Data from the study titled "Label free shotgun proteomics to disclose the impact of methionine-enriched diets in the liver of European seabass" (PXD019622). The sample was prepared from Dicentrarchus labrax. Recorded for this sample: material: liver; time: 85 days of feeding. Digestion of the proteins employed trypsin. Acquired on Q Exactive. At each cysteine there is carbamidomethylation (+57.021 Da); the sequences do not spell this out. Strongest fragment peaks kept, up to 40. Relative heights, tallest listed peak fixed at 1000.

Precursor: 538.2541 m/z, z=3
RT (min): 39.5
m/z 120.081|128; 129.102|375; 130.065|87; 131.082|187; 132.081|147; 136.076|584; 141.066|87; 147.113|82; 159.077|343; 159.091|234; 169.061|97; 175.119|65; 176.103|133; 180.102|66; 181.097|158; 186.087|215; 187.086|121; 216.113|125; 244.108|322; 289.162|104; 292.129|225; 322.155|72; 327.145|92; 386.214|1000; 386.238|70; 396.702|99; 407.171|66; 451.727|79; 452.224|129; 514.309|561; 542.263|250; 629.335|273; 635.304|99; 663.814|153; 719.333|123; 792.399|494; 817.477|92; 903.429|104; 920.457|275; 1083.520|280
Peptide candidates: {"TGQGWYQYDKPGGR": "confident, 99%"}
PTMs: none
Molecular formula: C72H101N21O22
Mass error: -1.6 ppm
Share of listed intensity explained: 77%
Bonds covered: 11 of 13
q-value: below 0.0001
Measured neutral mass: 1611.740 Da
Residues whose order the peaks leave open: T1-G2
Peak assignments: 131.082: a2; 136.076: imm. Y; 141.066: b2-H2O; 159.077: b2; 159.091: imm. W; 175.119: y1; 186.087: GQ internal; 216.113: GW-CO internal; 244.108: GW internal; 289.162: y3; 292.129: YQ internal; 386.214: y4; 396.702: y7^2; 407.171: GWY internal; 451.727: y8-H2O^2; 514.309: y5; 542.263: y9^2; 629.335: y6; 635.304: y10^2; 663.814: y11^2; 719.333: y12-NH3^2; 792.399: y7; 903.429: y8-NH3; 920.457: y8; 1083.520: y9